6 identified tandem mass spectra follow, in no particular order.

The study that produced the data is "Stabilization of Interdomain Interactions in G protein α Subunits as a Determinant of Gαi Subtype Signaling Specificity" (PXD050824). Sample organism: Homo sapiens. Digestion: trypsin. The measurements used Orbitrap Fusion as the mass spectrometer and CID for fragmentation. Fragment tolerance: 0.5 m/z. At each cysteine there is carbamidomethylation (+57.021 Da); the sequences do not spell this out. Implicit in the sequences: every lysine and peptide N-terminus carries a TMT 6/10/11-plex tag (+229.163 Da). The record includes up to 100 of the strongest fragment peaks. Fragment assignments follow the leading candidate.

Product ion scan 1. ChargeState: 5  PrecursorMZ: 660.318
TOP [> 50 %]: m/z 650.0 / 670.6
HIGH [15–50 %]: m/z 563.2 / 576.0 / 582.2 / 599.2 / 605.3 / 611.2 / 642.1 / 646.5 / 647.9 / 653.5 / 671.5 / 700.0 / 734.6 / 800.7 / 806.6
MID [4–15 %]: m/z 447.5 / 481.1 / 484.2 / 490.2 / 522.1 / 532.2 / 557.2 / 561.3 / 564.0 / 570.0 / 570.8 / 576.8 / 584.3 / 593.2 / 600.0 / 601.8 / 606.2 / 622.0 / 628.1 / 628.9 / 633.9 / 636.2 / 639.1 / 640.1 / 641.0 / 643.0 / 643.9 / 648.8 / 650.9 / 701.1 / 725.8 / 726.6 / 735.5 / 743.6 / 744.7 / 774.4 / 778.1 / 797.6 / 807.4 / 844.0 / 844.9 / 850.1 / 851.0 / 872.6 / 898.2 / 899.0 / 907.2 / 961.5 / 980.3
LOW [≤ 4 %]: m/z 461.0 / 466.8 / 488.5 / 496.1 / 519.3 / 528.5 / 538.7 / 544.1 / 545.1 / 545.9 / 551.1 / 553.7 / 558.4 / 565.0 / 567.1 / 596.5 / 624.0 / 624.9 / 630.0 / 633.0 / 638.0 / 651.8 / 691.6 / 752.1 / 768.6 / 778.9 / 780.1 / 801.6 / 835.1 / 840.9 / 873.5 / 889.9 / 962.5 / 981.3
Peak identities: 605.3 y19^3, 670.6 y14^2, 700.0 b13^2, 743.6 b14^2, 778.1 y16^2, 800.7 b15^2, 806.6 y17^2, 850.1 y18^2, 907.2 y19^2 or b18-18^2, 961.5 y10, 962.5 y10 isotope
First choice: LVPRPGSGSSSGSSNSGSQPGSHPGSQSGSGER (90%)
Calculated mass: 3296.5569 Da | Bonds covered: 7 of 32 | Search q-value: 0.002 | Protein: Mitogen-activated protein kinase kinase kinase kinase 4 (MAP4K4, O95819) | Location: 671-703 | Measured neutral mass: 3296.554 Da | Stretches of unproven order: L1-S13, S18-Q19, P20-H23, P24-R33

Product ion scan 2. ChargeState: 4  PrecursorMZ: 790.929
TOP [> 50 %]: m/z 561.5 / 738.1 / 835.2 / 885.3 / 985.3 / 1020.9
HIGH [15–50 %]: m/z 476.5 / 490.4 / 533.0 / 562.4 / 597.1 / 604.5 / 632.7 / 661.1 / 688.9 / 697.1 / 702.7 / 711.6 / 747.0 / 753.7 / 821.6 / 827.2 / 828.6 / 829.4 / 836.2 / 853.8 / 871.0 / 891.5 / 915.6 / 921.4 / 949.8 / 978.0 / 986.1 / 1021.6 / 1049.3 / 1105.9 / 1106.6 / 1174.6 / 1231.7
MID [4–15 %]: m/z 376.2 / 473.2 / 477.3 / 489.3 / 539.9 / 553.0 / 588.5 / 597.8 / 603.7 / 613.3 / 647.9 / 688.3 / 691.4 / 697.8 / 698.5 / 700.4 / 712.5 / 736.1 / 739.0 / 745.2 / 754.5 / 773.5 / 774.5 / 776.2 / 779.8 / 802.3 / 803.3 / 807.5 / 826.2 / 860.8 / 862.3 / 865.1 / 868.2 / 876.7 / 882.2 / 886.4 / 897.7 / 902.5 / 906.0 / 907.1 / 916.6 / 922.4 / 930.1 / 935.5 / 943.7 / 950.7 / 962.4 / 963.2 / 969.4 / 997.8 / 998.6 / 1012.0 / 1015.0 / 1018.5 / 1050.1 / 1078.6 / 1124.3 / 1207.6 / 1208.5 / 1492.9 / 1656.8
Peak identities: 376.2 y1, 476.5 y6^2, 490.4 y2, 533.0 y7^2, 561.5 y8^2, 597.1 y9^2, 632.7 y10^2, 697.1 y11^2, 700.4 y4, 753.7 y12^2, 802.3 b5, 828.6 b12^2, 835.2 y13^2, 871.0 y14^2, 885.3 b13^2, 915.6 b6, 916.6 b6 isotope, 921.4 y15^2, 949.8 b14^2, 978.0 y16^2, 985.3 b15^2, 1020.9 b16^2, 1049.3 b17^2, 1078.6 b7, 1105.9 b18^2, 1207.6 b8, 1492.9 b11
First choice: EDNTLLYEITAYLEAAGIHNPLNK (99%)
Calculated mass: 3159.6858 Da | Bonds covered: 17 of 23 | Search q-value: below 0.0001 | Protein: WASH complex subunit 5 (WASHC5, Q12768) | Location: 1005-1028 | Measured neutral mass: 3159.687 Da | Stretches of unproven order: E1-L5, H19-N20, P21-L22

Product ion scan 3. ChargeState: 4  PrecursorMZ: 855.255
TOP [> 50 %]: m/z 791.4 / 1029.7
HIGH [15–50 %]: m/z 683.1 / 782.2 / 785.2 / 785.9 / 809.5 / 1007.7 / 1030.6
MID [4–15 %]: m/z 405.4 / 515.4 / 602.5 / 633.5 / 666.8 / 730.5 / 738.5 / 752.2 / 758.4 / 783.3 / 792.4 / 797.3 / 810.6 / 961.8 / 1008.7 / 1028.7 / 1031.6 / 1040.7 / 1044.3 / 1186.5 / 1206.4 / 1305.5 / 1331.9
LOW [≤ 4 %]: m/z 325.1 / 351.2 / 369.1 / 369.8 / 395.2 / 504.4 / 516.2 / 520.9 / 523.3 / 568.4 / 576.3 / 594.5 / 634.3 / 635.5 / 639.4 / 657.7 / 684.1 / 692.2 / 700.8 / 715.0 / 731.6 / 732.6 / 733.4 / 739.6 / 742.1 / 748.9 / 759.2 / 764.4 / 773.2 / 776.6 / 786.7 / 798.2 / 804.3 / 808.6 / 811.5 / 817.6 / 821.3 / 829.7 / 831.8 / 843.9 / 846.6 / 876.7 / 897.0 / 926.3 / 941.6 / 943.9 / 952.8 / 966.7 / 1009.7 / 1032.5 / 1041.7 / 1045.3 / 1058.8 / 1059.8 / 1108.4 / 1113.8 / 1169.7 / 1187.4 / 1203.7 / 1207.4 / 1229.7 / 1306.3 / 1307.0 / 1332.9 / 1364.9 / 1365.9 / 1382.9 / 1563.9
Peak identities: 405.4 b7^2, 515.4 y7^2, 633.5 y3, 634.3 y3 isotope, 639.4 b5, 730.5 y4, 731.6 y4 isotope, 738.5 b6, 739.6 b6 isotope, 748.9 y12^2, 809.5 b7, 810.6 b7 isotope, 952.8 b18-18^2, 961.8 b18^2, 1007.7 b9, 1008.7 b9 isotope, 1029.7 y7, 1030.6 y7 isotope, 1044.3 y18^2, 1108.4 y19^2, 1186.5 b23-18^2, 1206.4 y21^2, 1305.5 y23^2, 1331.9 b12, 1332.9 b12 isotope
First choice: APAVAVAPTPVQPPIIVAPVATVPAMPQEK (90%)
Calculated mass: 3416.9875 Da | Bonds covered: 10 of 29 | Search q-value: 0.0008 | Protein: Ribosome-binding protein 1 (RRBP1, Q9P2E9) | Location: 102-131 | Measured neutral mass: 3416.991 Da | Stretches of unproven order: A1-A5, P8-T9, P10-V11, P13-A18, P19-V23, P24-M26, Q28-K30

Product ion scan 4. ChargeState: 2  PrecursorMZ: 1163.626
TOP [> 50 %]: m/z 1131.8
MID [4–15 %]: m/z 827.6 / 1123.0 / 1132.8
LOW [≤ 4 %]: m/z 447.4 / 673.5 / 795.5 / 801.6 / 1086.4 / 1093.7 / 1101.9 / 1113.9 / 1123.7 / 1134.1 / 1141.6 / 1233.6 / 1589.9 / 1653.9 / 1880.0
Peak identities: 447.4 y2, 801.6 y5, 1093.7 y7, 1233.6 b8, 1880.0 b13
First choice: TLNDM[+15.9949]RQEYEQLIAK (90%)
Calculated mass: 2325.2404 Da | Bonds covered: 3 of 14 | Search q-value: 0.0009 | Protein: Keratin, type I cytoskeletal 9 (KRT9, P35527) | Location: 322-336 | Measured neutral mass: 2325.237 Da | Stretches of unproven order: T1-E8, Y9-E10, Q11-I13, A14-K15

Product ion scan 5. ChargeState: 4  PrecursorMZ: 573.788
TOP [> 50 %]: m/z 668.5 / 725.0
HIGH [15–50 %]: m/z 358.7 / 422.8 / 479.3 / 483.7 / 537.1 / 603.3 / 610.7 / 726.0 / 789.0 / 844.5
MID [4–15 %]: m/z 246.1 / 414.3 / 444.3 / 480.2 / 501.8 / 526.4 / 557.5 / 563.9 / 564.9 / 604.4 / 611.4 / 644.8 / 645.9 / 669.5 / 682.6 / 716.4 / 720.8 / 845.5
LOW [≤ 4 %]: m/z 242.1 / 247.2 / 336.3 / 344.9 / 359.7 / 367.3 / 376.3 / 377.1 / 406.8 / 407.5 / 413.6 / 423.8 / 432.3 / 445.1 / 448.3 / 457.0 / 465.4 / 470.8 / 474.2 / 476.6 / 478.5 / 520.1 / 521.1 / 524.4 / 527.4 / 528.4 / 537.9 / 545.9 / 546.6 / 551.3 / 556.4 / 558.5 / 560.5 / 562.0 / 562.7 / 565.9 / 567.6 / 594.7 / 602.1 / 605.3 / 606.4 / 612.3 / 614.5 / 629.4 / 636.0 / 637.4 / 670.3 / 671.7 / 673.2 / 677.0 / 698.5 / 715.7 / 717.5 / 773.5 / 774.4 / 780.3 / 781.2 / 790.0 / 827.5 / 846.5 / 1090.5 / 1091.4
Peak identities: 246.1 y2, 358.7 y10^3 or b5^2, 414.3 b2-18, 422.8 b6^2, 432.3 b2, 444.3 y8^2, 479.3 b7^2, 483.7 y13^3, 501.8 y9^2, 526.4 y14^3, 537.1 y10^2 or b8^2, 603.3 b4, 604.4 b4 isotope, 610.7 b9^2 or y11^2, 668.5 y12^2, 716.4 b5, 717.5 b5 isotope, 725.0 y13^2, 789.0 y14^2, 844.5 b6
First choice: AMGNLQIDFADPSRADDAR (99%)
Calculated mass: 2291.1167 Da | Bonds covered: 8 of 18 | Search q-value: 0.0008 | Protein: Guanine nucleotide-binding protein G(i) subunit alpha-2 (GNAI2, P04899) | Location: 87-105 | Measured neutral mass: 2291.123 Da | Stretches of unproven order: A1-M2, G3-N4, D8-A10, P12-D17, A18-R19

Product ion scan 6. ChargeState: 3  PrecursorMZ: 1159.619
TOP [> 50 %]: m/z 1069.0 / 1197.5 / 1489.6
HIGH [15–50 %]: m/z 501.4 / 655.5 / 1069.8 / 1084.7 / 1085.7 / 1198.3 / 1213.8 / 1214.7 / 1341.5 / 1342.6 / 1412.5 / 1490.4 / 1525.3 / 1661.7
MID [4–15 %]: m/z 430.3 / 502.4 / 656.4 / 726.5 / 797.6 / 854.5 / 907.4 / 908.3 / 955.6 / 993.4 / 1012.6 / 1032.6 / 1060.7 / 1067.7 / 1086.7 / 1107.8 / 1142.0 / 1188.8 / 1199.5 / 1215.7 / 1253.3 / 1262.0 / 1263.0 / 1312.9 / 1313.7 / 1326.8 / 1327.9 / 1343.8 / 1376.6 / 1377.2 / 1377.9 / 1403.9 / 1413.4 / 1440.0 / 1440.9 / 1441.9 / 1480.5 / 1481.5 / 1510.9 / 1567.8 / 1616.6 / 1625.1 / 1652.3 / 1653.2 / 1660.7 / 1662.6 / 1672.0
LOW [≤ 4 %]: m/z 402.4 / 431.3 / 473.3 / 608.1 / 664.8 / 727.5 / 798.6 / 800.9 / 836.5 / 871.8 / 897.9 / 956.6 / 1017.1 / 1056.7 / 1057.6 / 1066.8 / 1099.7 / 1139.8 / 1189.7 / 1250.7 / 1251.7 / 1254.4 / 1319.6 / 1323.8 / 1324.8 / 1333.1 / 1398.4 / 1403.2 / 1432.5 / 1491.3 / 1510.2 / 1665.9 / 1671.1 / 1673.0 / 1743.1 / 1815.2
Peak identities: 402.4 a2, 430.3 b2, 431.3 b2 isotope, 473.3 a3, 501.4 b3, 502.4 b3 isotope, 655.5 y6, 656.4 y6 isotope, 726.5 b5, 727.5 b5 isotope, 797.6 b6, 798.6 b6 isotope, 854.5 b7, 871.8 y15^2, 907.4 y16^2, 955.6 b8, 956.6 b8 isotope, 1012.6 y7, 1056.7 a9, 1067.7 b9-17, 1069.0 y19^2, 1084.7 b9, 1085.7 b9 isotope, 1099.7 y8, 1197.5 y21^2, 1213.8 y10, 1323.8 b11-18, 1324.8 b11-17, 1326.8 y11, 1376.6 y25^2, 1440.0 y12, 1671.1 y14
First choice: SLAPQAGTEPCPPEAAACLLGGSKPVNLGR (99%)
Calculated mass: 3475.8321 Da | Bonds covered: 17 of 29 | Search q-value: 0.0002 | Protein: Cation-independent mannose-6-phosphate receptor (IGF2R, P11717) | Location: 1410-1439 | Measured neutral mass: 3475.835 Da | Stretches of unproven order: S1-L2, P4-Q5, P10-C11, P12-E14, A17-C18, P25-R30